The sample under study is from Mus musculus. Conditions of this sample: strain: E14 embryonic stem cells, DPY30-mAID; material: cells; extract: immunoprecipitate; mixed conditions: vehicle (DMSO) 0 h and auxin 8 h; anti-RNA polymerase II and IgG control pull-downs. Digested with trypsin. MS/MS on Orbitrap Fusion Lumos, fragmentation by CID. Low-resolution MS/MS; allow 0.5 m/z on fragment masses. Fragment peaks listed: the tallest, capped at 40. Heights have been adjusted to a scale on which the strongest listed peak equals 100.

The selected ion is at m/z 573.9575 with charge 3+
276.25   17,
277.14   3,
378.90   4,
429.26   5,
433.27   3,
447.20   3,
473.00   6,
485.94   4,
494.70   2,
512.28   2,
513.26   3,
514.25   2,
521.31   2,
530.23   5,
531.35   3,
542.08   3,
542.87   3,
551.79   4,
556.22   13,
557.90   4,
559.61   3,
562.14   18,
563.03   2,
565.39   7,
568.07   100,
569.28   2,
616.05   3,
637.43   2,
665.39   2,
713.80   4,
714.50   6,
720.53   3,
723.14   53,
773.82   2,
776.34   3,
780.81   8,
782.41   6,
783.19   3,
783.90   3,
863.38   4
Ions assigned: 276.25: y(2) | 776.34: y(7) | 863.38: y(8) | 720.53: b(4) | 616.05: b(9)(2+) | 665.39: b(10)(2+) | 723.14: b(11)(2+) | 568.07: prec-H2O(3+)
Potential peptides:
#1 [TMTpro]-AENTHSTGQVDTR 99%
Calculated mass: 1718.8508 Da | Backbone bonds with an ion: 6 of 12 | Measured neutral mass: 1718.851 Da | Stretches of unproven order: A1-T4, T7-Q9, T12-R13